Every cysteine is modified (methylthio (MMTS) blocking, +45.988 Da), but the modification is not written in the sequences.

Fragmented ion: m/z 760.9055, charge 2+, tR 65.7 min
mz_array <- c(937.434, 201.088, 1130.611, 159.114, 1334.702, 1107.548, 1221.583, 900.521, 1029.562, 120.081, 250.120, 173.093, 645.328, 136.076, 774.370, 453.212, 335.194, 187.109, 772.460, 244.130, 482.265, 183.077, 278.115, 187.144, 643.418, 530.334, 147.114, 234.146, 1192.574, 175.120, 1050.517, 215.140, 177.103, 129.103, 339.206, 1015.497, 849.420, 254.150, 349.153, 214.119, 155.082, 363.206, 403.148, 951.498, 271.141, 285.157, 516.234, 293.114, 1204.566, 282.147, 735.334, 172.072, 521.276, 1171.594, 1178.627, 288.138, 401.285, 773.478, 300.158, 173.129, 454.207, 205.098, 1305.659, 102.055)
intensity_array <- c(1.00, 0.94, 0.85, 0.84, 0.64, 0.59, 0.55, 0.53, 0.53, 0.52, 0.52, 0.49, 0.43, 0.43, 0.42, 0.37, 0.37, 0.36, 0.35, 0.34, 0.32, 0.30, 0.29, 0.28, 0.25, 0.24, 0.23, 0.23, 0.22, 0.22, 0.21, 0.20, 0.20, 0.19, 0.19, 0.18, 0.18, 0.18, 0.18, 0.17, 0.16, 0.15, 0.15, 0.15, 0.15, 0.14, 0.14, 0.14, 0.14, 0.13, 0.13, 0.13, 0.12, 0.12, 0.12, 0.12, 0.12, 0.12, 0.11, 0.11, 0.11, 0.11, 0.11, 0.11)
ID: SVGFTEQEIELLR
Certainty: very likely
Modifications: none | Elemental formula: C67H109N17O23 | Calculated monoisotopic mass: 1519.7882 Da | Share of listed intensity explained: 32% | Bond coverage: 10 of 12 | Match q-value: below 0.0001 | Measured neutral mass: 1519.796 Da
Marked peaks: immonium E = 102.055, immonium F = 120.081, a2 = 159.114, y1 = 175.120, b2 = 187.109, b3 = 244.130, y3 = 401.285, y4 = 530.334, y5 = 643.418, y6 = 772.460, y7 = 900.521, y8 = 1029.562, y9 = 1130.611, y11 = 1334.702
Apparently also in the isolation window: EAVNGLYEYFTSK [z=2] - y1 = 147.114, b2 = 201.088, y2 = 234.146, b3 = 300.158, y3 = 335.194, y4 = 482.265, y5 = 645.328, y6 = 774.370, y7 = 937.434, y8 = 1050.517, y9 = 1107.548, y10 = 1221.583

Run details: Species: Saccharomyces cerevisiae. Percoll-gradient purified mitochondria from YPGlyA-grown cells, guanidine lysis, acetone precipitation, tryptic digestion; Evosep One with Orbitrap Exploris 480, DDA positive mode; searches include phosphoadenosine (HKSTY) and phosphorylation variable modifications. Recorded for this sample: material: mitochondria; method: Orbitrap Exploris 480, DDA positive mode. Cleavage enzyme: trypsin.